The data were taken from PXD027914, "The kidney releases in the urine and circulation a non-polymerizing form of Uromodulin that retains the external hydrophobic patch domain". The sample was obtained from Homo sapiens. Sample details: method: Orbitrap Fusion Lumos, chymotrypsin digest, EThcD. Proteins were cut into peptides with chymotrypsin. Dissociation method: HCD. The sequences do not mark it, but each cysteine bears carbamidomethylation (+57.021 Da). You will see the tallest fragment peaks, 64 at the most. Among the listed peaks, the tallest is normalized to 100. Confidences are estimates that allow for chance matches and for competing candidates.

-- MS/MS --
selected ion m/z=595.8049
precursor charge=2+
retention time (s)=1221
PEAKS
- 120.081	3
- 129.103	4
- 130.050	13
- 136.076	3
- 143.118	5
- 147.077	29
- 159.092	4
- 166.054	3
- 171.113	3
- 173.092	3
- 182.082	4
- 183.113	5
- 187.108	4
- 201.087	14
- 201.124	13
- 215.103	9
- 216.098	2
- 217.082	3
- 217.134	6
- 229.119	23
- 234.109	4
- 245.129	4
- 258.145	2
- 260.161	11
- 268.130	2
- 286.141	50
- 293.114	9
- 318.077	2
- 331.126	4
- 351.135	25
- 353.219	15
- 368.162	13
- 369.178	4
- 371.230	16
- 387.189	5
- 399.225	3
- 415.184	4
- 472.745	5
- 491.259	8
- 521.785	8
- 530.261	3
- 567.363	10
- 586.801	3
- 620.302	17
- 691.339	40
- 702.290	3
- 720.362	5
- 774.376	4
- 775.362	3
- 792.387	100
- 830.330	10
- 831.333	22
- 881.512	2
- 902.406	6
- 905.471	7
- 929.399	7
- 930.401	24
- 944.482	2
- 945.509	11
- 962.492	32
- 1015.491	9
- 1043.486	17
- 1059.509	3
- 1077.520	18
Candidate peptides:
  LDGLTAERTSQ, probability 99%
Elemental formula: C48H83N15O20
Theoretical neutral mass: 1189.5939 Da
Backbone bonds with an ion: 9 of 10
Protein: Keratin, type II cytoskeletal 2 epidermal (KRT2, P35908)
Specificity: one end was not made by the enzyme
Order not fixed by the main ion series: R8-T9
Peak identities:
130.050  y1-NH3
143.118  internal GL-CO
147.077  y1
171.113  internal GL
173.092  internal TA
201.087  internal AE
201.124  a2
216.098  y2-H2O
217.082  y2-NH3
229.119  b2
234.109  y2
258.145  a3
268.130  b3-H2O
286.141  b3
371.230  a4
387.189  internal DGLT
399.225  b4
472.745  y9-H2O^2+
491.259  y4
530.261  y10-H2O^2+
586.801  precursor-H2O^2+
620.302  y5
691.339  y6
774.376  y7-H2O
775.362  y7-NH3
792.387  y7
905.471  y8
944.482  y9-H2O
962.492  y9
1059.509  y10-H2O
1077.520  y10